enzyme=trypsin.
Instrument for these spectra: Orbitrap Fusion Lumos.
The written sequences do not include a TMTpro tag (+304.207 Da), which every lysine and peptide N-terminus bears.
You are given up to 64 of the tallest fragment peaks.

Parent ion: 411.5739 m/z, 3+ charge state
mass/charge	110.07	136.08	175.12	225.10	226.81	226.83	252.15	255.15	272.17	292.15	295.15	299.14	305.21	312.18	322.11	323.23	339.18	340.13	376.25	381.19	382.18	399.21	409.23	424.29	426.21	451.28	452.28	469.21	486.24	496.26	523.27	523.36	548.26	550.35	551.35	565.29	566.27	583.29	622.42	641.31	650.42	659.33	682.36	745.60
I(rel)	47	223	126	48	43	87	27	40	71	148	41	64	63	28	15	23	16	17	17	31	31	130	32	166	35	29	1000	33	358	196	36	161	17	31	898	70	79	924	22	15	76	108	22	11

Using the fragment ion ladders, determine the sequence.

The 3+ precursor ion, m/z 411.5739, has neutral mass 1231.700 Da.

The y ions, taken from the C-terminus, build up from water plus a proton (19.018):
y1 175.12: +156.10 = R
y2 312.18: +137.06 = H
y3 399.21: +87.03 = S
y4 486.24: +87.03 = S
y5 583.29: +97.05 = P
y6 682.36: +99.07 = V
MH+ exceeds the last y ion by 550.35, corresponding to a gap consistent with F + V, after taking off the terminal +304.21

We read the b series from the N-terminus, starting from a proton (1.007):
b1 452.28: +451.27 = F with the terminal +304.21
b2 551.35: +99.07 = V
b3 650.42: +99.07 = V

Answer: the peptide is FVVPSSHR, with calculated mass 1231.700 Da.

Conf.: confident
Identified fragments: b1 at 452.28, y5 at 583.29, b2 at 551.35, y4 at 486.24, a1 at 424.29, a2 at 523.36, y5++ at 292.15, y3 at 399.21, y1 at 175.12, y5-NH3 at 566.27, b3 at 650.42, y5-H2O at 565.29, whole tag at 305.21, int. SH at 225.10, immonium H at 110.07, y2-NH3 at 295.15, y4-NH3 at 469.21, y3-NH3 at 382.18, y2 at 312.18, y6 at 682.36, a3 at 622.42